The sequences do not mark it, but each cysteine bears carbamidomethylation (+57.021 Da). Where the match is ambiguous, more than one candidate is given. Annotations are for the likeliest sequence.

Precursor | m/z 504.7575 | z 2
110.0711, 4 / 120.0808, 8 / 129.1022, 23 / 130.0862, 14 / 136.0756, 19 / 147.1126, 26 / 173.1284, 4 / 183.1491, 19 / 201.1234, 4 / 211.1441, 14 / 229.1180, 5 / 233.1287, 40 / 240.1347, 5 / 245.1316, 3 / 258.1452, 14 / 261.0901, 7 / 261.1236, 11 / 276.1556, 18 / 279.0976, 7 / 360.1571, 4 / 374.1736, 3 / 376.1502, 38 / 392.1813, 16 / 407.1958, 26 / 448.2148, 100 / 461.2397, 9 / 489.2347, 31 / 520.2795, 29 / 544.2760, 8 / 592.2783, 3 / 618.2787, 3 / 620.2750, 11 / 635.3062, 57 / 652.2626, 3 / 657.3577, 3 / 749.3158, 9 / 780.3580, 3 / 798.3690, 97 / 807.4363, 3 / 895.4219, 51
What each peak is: 147.1126 = y1, 276.1556 = y2, 407.1958 = y3, 520.2795 = y4, 635.3062 = y5, 798.3690 = y6, 895.4219 = y7, 448.2148 = y7^2+, 211.1441 = b2, 489.2347 = b4, 129.1022 = y1-H2O, 130.0862 = y1-NH3, 258.1452 = y2-H2O, 618.2787 = y5-NH3, 780.3580 = y6-H2O, 183.1491 = a2, 461.2397 = a4, 201.1234 = int DL-CO, 229.1180 = int DL, 233.1287 = int PY-CO, 245.1316 = int LM, 261.0901 = int ME, 261.1236 = int PY, 279.0976 = int YD, 360.1571 = int DLM, 374.1736 = int LME, 376.1502 = int PYD, 392.1813 = int YDL, 620.2750 = int PYDLM, 749.3158 = int PYDLME, 136.0756 = imm. Y
Call: LPYDLMEK, probability 99%
PTMs: none | Elemental formula: C46H73N9O14S | Theoretical neutral mass: 1007.4998 Da | Mass error: +0.7 ppm | Bonds covered: 7 of 7 | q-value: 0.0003

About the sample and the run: The proteins were cleaved with trypsin. Spectra were recorded on Orbitrap Exploris 480 using HCD fragmentation.